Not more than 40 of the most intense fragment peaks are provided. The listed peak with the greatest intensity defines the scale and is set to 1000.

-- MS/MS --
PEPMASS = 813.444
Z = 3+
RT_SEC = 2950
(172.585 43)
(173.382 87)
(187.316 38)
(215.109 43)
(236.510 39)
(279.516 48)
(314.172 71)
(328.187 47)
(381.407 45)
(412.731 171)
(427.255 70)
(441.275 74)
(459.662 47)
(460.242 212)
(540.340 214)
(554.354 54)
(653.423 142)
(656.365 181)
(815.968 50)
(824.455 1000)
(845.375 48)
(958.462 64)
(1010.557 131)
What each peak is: 460.24 [y4] | 656.37 [y6 +PV] | 824.46 [y8 +PA] | 412.73 [y8++] | 1010.56 [y10 +SV] | 314.17 [b3 +VDV] | 427.26 [b4 +L] | 540.34 [b5 +L] | 653.42 [b6 +I] | 328.19 [internal DVL] | 441.28 [internal DVLL]
Possible sequences: {"VDVLLIGNLGADTFSVPAPVPTDK": 0.90}
Mods: none; Elemental formula: C111H180N26O35; Calculated monoisotopic mass: 2437.3104 Da; Explained intensity: 79%; Protein match: Molybdopterin molybdenumtransferase (moeA, A0A0D8FYS6)

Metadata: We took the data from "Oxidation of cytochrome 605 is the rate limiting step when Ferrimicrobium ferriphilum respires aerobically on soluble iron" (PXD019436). The material is from Ferrimicrobium acidiphilum DSM 19497. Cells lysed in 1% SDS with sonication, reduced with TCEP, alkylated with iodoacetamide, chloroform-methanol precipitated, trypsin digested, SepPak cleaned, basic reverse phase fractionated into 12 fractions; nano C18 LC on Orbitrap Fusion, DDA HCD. Conditions of this sample: strain: DSM 19497; material: cells. Cleavage enzyme: trypsin. Acquisition: HCD on Orbitrap Fusion.